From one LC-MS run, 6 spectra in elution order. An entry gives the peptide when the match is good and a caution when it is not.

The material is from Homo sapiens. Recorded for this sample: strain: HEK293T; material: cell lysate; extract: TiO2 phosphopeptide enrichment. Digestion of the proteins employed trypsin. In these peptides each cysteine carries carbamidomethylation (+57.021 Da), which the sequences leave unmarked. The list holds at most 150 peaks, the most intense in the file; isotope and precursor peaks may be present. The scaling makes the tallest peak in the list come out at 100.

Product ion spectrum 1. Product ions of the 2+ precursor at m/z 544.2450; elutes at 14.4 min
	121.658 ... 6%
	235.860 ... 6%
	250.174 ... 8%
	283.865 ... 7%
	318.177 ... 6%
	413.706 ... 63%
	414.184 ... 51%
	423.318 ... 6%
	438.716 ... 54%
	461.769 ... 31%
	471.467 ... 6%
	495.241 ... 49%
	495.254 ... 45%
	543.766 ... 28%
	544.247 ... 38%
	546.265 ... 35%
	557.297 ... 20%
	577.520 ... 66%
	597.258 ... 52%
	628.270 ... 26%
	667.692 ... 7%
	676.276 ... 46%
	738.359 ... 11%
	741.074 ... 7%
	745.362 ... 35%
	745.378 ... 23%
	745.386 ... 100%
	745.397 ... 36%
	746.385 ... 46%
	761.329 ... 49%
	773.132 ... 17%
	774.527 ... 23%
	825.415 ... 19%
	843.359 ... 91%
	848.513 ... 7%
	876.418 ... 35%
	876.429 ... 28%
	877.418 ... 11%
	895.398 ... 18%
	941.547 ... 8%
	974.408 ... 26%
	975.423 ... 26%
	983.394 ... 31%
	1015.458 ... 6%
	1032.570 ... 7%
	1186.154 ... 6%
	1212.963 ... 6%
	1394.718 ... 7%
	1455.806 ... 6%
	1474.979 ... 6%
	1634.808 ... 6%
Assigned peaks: y5+ 628.270; y7+ 843.359; y8+ 974.408; y7-H3PO4+ 745.386; y8-H3PO4+ 876.429; y8-H3PO4++ 438.716; parent-H3PO4++ 495.254; parent++ 544.247; y7-H3PO4+ 13C 746.385
Likeliest peptide: IMSQSQVS(+79.97)K (confidence 85%)
Molecular formula: C41H75N12O18PS
Share of listed intensity explained: 33%
Bond coverage: 3 of 8
Organism: Homo sapiens
Precursor neutral mass: 1086.475 Da
Order taken from the database: S3-Q4, S5-K9

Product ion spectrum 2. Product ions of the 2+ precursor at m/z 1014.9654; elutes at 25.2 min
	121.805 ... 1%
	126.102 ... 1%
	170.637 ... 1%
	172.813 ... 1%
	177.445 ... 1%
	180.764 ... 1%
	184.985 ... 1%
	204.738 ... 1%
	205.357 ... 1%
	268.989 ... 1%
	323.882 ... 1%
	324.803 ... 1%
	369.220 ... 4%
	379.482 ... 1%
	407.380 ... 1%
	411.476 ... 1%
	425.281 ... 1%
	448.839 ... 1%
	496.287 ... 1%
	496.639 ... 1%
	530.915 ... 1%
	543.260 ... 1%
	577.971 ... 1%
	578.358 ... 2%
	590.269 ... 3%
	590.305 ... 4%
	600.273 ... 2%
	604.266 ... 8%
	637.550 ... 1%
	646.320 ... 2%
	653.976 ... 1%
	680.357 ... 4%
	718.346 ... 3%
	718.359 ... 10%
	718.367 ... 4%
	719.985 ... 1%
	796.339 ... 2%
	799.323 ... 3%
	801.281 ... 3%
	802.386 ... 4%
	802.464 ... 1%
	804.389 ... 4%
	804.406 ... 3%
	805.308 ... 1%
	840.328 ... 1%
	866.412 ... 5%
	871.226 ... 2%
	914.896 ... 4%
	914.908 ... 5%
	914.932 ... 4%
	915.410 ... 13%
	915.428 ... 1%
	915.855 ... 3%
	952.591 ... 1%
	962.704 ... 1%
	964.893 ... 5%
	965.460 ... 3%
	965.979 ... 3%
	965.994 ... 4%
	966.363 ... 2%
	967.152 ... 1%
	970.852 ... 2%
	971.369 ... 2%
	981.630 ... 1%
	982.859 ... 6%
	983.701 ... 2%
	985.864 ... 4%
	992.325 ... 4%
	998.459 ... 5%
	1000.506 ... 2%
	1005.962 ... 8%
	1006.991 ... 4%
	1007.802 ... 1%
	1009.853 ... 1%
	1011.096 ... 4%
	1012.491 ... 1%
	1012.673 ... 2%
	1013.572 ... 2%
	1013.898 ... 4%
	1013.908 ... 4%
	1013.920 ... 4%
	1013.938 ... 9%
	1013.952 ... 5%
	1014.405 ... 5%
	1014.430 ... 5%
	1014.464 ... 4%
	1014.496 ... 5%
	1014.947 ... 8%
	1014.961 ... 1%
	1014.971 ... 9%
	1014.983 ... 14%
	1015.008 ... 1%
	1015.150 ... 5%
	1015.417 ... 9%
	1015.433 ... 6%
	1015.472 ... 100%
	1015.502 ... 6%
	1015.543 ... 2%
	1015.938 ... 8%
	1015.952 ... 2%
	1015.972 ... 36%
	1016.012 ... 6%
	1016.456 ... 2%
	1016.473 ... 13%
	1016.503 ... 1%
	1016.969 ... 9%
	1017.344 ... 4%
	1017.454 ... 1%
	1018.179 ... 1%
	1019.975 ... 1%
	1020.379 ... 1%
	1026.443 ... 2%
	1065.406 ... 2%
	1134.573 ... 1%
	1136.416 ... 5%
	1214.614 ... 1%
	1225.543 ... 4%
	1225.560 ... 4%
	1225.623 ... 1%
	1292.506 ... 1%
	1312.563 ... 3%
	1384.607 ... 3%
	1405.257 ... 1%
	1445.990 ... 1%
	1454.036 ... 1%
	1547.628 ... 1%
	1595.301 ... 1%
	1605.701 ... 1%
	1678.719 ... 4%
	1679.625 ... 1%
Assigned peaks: y11+ 1225.543; y12+ 1312.563; y17++ 914.908; b6+ 646.320; b8+ 804.389; b10+ 1000.506; y11-H2O++ 604.266; y12-H3PO4+ 1214.614; parent-H3PO4++ 965.979; parent-H2O++ 1005.962; parent++ 1014.961
Likeliest peptide: LSPQGYASPVSQSPQTSS(+79.97)K (confidence 40%); else LSPQGYASPVSQS(+79.97)PQTSSK (confidence 25%); else LSPQGYASPVSQSPQTS(+79.97)SK (confidence 20%)
The doubt is over which residue is modified.
Organism: Homo sapiens
Precursor neutral mass: 2027.916 Da

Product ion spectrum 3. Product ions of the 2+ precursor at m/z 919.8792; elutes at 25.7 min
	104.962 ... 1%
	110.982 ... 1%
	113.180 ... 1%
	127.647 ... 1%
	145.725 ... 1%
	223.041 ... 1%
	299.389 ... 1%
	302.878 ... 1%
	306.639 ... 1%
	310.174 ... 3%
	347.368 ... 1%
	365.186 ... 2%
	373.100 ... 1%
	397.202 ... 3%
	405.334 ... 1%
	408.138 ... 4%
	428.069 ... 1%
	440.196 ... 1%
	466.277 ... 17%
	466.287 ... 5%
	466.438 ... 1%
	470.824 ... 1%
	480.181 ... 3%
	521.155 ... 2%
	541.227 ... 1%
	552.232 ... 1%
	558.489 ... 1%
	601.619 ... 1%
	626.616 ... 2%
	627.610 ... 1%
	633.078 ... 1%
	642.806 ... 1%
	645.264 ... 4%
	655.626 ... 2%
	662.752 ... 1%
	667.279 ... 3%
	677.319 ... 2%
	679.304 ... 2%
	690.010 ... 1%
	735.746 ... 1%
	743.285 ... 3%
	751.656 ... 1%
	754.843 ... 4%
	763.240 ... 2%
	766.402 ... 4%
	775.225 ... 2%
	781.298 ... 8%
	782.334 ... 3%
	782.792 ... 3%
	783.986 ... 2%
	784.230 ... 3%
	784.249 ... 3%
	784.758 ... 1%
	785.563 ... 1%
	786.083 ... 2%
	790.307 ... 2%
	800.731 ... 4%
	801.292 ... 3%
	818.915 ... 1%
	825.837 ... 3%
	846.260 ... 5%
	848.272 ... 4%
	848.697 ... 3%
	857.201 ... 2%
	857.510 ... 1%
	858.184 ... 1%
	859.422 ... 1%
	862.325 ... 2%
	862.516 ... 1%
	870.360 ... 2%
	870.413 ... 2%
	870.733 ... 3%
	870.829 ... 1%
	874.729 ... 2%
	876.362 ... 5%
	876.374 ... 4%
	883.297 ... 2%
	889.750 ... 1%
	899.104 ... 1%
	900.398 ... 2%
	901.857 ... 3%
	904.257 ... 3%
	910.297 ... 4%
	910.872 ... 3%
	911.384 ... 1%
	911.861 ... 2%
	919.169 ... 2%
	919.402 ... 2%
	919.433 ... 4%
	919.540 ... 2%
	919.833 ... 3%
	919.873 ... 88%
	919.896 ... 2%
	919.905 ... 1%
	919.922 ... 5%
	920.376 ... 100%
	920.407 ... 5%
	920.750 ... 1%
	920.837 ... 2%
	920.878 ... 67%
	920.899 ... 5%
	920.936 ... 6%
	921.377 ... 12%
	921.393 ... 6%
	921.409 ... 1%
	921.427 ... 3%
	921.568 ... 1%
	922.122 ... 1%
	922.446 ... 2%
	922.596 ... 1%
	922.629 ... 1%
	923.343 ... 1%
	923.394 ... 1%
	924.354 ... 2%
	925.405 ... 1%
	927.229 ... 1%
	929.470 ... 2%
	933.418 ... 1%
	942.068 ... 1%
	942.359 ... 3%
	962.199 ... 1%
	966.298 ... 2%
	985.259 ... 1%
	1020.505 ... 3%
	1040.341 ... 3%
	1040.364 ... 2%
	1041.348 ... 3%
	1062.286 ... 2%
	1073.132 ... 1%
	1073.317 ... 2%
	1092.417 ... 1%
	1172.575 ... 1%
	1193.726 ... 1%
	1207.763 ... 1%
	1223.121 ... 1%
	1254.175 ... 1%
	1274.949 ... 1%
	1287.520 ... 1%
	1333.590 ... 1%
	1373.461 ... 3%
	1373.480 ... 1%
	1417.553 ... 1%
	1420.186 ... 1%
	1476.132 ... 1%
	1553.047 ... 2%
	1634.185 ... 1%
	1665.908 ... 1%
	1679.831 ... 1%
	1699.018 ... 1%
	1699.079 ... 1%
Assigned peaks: y4+ 466.277; y6+ 766.402; y7+ 929.470; y9+ 1287.520; y11++ 790.307; y12++ 825.837; y13++ 876.362; b5+ 552.232; b7+ 910.297; b10+ 1373.480; parent-H2O++ 910.872; parent++ 919.873; internal YED 408.138
Likeliest peptide: STAYEDY(+79.97)YYHPPPR (confidence 98%)
Molecular formula: C82H108N19O28P
Share of listed intensity explained: 24%
Bond coverage: 7 of 13
Organism: Homo sapiens
Precursor neutral mass: 1837.744 Da
Order taken from the database: Y4-E5, D6-Y7, Y9-H10, P11-R14

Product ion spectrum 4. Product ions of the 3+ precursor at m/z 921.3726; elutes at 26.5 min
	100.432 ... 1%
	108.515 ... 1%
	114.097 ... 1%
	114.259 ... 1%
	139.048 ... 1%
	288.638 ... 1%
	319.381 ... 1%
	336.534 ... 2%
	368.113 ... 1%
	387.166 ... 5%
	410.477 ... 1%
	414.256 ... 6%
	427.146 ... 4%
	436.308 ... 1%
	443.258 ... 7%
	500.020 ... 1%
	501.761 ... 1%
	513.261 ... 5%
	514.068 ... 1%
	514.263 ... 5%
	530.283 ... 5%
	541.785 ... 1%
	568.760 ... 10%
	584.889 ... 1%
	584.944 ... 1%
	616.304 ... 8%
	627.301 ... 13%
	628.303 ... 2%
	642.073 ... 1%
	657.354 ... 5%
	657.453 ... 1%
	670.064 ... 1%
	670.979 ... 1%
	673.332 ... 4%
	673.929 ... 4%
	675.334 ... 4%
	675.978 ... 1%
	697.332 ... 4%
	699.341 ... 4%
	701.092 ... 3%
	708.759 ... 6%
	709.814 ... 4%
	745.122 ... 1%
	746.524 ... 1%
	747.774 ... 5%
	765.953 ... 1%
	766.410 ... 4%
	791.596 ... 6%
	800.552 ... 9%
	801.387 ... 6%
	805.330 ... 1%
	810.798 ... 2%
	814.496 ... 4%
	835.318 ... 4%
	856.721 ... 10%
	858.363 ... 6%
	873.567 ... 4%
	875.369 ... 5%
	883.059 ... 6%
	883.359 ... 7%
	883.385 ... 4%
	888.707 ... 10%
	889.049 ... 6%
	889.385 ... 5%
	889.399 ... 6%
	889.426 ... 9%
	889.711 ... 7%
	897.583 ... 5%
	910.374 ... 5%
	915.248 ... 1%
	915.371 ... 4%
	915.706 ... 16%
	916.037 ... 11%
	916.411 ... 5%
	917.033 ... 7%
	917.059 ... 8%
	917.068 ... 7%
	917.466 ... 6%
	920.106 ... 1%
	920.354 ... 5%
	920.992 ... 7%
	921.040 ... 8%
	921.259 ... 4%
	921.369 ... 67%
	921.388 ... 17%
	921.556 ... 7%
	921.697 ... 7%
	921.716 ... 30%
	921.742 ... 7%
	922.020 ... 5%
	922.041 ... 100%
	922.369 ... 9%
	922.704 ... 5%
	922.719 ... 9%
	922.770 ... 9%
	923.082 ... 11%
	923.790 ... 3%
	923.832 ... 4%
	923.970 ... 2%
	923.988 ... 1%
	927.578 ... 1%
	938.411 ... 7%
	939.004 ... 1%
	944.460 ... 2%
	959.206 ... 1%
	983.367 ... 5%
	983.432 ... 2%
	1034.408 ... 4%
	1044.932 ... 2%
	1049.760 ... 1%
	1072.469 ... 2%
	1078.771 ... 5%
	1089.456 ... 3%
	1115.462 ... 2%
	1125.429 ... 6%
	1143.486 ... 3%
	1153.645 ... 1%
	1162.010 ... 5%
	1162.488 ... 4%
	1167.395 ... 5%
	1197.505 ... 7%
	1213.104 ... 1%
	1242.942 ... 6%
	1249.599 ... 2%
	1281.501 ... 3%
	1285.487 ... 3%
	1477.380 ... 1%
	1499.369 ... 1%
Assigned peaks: y6+ 616.304; y7+ 673.332; y8+ 801.387; y9+ 916.411; y22++ 1125.429; b4+ 513.261; b6+ 697.332; b17++ 923.832; y12-H2O+ 1143.486; b11-H3PO4++ 568.760; b12-H3PO4+ 1249.599; b25-H2O++ 1285.487; parent-H3PO4+++ 888.707; parent-H2O+++ 915.371; parent-NH3+++ 915.706; parent+++ 921.369; parent-H3PO4+++ 13C 889.049; parent-H3PO4+++ 13C2 889.385; parent-H3PO4+++ 13C3 889.711; parent-NH3+++ 13C 916.037; parent+++ 13C 921.697
Likeliest peptide: RQPMPSPS(+79.97)EGSLSS(+79.97)GGMDQGSDAPAR (confidence 30%); else RQPMPSPS(+79.97)EGSLS(+79.97)SGGMDQGSDAPAR (confidence 20%); else RQPMPS(+79.97)PSEGSLSS(+79.97)GGMDQGSDAPAR (confidence 10%); else RQPMPSPSEGS(+79.97)LSS(+79.97)GGMDQGSDAPAR (confidence 10%)
The doubt is over which residue is modified.
Precursor neutral mass: 2761.096 Da

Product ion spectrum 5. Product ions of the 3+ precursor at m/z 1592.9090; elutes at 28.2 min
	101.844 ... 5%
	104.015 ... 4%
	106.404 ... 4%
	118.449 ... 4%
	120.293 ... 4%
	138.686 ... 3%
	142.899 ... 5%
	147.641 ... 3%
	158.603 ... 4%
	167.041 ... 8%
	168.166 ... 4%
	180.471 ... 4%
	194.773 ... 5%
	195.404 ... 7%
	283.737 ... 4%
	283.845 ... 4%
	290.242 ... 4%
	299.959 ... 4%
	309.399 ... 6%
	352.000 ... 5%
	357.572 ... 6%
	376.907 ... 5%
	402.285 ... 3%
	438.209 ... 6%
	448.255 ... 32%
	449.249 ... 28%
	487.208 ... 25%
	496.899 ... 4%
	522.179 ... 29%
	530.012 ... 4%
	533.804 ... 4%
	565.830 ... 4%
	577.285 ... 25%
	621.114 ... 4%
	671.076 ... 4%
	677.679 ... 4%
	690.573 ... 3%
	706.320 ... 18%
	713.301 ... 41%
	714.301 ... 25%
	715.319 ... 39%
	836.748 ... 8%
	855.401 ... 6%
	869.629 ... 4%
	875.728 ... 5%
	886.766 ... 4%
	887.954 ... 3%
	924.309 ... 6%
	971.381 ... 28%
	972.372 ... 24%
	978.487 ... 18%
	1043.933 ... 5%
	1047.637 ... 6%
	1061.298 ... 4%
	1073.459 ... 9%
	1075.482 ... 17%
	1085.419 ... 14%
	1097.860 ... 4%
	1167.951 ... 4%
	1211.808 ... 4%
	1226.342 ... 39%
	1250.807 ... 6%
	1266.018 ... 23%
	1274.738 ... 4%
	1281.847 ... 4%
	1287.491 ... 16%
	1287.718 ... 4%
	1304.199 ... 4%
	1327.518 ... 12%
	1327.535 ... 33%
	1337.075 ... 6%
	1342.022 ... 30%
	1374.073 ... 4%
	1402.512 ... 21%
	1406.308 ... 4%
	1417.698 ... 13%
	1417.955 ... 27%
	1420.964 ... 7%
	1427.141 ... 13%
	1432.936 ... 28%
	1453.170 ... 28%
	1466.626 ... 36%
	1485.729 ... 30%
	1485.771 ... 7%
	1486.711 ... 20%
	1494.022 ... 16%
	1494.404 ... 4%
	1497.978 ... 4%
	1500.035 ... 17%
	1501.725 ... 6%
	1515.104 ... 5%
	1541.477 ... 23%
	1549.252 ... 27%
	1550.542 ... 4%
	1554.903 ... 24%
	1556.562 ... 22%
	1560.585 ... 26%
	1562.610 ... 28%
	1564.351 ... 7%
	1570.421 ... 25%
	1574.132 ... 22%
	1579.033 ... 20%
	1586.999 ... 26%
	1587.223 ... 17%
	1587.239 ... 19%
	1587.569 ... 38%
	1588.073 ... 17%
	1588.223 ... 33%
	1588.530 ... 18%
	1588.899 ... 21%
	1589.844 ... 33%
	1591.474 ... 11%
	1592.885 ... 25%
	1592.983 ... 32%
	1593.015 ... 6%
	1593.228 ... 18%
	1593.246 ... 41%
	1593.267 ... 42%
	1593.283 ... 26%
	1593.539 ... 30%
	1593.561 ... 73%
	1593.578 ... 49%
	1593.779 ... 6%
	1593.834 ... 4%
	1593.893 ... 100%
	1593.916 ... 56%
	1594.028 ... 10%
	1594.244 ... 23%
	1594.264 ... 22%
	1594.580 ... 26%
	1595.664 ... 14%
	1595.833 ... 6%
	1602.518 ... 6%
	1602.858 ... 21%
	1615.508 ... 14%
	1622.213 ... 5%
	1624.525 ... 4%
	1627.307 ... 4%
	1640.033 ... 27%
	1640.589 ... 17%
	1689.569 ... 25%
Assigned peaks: y5+ 577.285; y6+ 706.320; y11+ 1287.491; y12+ 1402.512; b4+ 487.208; b6+ 713.301; b8+ 971.381; b13-H2O+ 1560.585; b14-H2O+ 1689.569; parent-NH3+++ 1587.223; b6+ 13C 714.301; parent-NH3+++ 13C 1587.569
Likeliest peptide: VEEEPEEEPEET(+79.97)AEDTTEDTEQDEDEEMDVGT(+79.97)DEEEETAK (confidence 25%); else VEEEPEEEPEETAEDT(+79.97)TEDTEQDEDEEMDVGT(+79.97)DEEEETAK (confidence 10%); else VEEEPEEEPEETAEDTT(+79.97)EDTEQDEDEEMDVGT(+79.97)DEEEETAK (confidence 10%); else VEEEPEEEPEETAEDTTEDT(+79.97)EQDEDEEMDVGT(+79.97)DEEEETAK (confidence 10%)
The doubt is over which residue is modified.
Precursor neutral mass: 4775.705 Da

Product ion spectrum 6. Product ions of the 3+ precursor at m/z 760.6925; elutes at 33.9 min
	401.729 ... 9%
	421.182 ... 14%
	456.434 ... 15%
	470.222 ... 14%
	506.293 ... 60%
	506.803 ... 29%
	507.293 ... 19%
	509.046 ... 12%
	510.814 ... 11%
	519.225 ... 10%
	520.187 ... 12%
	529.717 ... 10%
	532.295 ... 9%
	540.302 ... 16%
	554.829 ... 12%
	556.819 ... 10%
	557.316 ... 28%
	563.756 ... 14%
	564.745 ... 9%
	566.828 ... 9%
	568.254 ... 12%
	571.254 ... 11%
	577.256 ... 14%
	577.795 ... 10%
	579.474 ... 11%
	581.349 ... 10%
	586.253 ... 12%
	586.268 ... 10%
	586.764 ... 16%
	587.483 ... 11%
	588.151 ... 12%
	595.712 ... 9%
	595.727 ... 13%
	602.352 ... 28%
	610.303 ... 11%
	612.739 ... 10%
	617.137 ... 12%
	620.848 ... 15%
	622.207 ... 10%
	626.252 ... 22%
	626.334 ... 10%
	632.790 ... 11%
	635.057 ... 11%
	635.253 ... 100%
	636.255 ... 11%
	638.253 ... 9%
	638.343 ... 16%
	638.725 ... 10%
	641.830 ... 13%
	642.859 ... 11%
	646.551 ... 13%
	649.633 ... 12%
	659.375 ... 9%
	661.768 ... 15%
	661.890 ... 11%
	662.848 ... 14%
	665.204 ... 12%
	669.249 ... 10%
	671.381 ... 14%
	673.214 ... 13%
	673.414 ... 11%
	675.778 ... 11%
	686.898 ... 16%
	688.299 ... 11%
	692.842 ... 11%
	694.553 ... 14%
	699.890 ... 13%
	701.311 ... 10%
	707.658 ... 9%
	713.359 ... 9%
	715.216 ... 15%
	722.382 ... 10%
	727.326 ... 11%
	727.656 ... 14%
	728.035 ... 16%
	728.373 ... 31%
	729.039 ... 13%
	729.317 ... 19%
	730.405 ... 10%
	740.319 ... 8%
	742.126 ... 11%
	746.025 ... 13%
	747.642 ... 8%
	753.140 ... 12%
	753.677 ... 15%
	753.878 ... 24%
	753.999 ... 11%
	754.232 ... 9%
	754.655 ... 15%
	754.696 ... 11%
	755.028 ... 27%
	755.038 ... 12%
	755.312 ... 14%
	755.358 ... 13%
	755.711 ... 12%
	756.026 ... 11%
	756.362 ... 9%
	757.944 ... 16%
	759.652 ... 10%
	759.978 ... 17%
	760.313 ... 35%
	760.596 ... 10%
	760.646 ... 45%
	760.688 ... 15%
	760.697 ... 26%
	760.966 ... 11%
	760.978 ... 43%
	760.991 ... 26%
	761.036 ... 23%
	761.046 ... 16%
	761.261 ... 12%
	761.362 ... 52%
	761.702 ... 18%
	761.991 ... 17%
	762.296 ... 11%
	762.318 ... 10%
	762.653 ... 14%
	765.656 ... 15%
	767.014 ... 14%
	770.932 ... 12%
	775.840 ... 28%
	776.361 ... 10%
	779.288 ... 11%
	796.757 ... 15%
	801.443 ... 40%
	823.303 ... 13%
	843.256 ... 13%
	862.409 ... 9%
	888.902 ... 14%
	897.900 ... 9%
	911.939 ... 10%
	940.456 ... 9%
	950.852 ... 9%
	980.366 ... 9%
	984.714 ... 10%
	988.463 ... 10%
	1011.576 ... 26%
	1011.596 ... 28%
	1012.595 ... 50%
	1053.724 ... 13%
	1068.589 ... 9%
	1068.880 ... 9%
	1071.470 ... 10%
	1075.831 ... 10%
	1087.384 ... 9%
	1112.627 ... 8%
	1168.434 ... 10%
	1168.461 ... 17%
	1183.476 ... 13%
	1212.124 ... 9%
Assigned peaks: y5+ 602.352; y6+ 730.405; y7+ 801.443; y9+ 1011.576; y9++ 506.293; y10+ 1112.627; y10++ 556.819; y11++ 620.848; y12++ 671.381; y16++ 862.409; b4+ 470.222; b7+ 701.311; b11+ 1168.461; b12++ 635.253; b14++ 740.319; b15++ 775.840; y12-NH3++ 662.848; b9-H3PO4++ 421.182; b12-H3PO4++ 586.268; b12-H2O++ 626.252; parent-H3PO4+++ 728.035; parent-H2O+++ 754.696; parent-NH3+++ 755.028; parent+++ 760.697; parent-H3PO4+++ 13C 728.373; parent-NH3+++ 13C 755.358
Likeliest peptide: KDPESSGS(+79.97)ATQTPLAQDINIK (confidence 65%); else KDPESSGSAT(+79.97)QTPLAQDINIK (confidence 10%); else KDPES(+79.97)SGSATQTPLAQDINIK (confidence 10%); else KDPESS(+79.97)GSATQTPLAQDINIK (confidence 5%)
The doubt is over which residue is modified.
Organism: Homo sapiens
Precursor neutral mass: 2279.056 Da